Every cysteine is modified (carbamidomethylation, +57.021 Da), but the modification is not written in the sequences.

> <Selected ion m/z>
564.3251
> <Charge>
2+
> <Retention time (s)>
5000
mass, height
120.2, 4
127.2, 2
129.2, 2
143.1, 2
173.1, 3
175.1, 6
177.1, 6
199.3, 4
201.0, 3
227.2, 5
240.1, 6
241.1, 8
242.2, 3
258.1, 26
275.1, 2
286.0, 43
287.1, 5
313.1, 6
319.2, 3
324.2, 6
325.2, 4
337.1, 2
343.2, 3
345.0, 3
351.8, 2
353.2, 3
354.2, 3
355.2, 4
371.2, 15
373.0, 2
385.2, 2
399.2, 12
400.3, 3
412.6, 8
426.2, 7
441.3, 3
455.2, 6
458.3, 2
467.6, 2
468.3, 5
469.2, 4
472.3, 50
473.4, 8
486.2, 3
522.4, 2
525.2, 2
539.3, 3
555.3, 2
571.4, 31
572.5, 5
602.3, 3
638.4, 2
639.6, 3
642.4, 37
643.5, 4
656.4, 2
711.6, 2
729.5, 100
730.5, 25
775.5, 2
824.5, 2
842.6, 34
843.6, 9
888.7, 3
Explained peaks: 175.1 is y1, 729.5 is y6, 842.6 is y7, 173.1 is b2, 286.0 is b3, 399.2 is b4, 824.5 is y7-H2O, 258.1 is a3, 371.2 is a4, 400.3 is b4 isotope, 730.5 is y6 isotope, 843.6 is y7 isotope
Peptide call: TALIDPTQLR (45%) / EAGLNLGNVIK (10%)
More than one peptide fits the precursor and some of the fragments.

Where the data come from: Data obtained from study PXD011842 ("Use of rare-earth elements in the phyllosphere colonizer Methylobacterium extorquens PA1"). Material from Methylorubrum extorquens PA1 was analysed. Conditions of this sample: strain: PA1; material: bacterial cells. Enzymatic digestion was performed using trypsin. MS instrument: Orbitrap Fusion | fragmentation: HCD. Fragments were measured at unit resolution, so match them within 0.5 m/z.